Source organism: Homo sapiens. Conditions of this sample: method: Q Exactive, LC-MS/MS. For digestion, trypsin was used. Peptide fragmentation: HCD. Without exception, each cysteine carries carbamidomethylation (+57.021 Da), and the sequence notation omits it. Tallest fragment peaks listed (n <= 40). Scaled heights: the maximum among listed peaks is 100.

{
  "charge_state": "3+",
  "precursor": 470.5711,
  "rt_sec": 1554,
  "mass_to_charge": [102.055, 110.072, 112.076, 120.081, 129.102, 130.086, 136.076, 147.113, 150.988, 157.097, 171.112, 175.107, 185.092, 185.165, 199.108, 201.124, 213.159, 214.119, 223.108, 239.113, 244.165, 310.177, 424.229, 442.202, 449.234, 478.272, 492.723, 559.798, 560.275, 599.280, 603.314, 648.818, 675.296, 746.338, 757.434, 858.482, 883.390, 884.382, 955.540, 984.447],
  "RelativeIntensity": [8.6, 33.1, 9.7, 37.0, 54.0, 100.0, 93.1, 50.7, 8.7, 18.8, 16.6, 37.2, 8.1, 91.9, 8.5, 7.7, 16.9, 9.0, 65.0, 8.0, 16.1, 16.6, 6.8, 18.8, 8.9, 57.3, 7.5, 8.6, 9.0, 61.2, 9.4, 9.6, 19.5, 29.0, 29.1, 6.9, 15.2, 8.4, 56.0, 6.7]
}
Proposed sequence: IVGGVTHAN[Deamidated]SYYK
How sure: fairly high
Calculated mass: 1408.6987 Da | Mass error: -5.1 ppm | Share of listed intensity explained: 62% | Protein match: Trimeric intracellular cation channel type B (TMEM38B, Q9NVV0) | Protein's organism: Homo sapiens | Observed mass: 1408.691 Da
Fragment annotation: imm H (110.072) | y1-H2O (129.102) | y1-NH3 (130.086) | imm Y (136.076) | y1 (147.113) | int. VG (157.097) | a2 (185.165) | int. VT (201.124) | b2 (213.159) | int. VGG (214.119) | int. TH (239.113) | y2 (310.177) | y7++ (442.202) | y8++ (492.723) | y4 (560.275) | y11++ (599.280) | y12++ (648.818) | y5 (675.296) | y6 (746.338) | y7 (883.390) | y8 (984.447)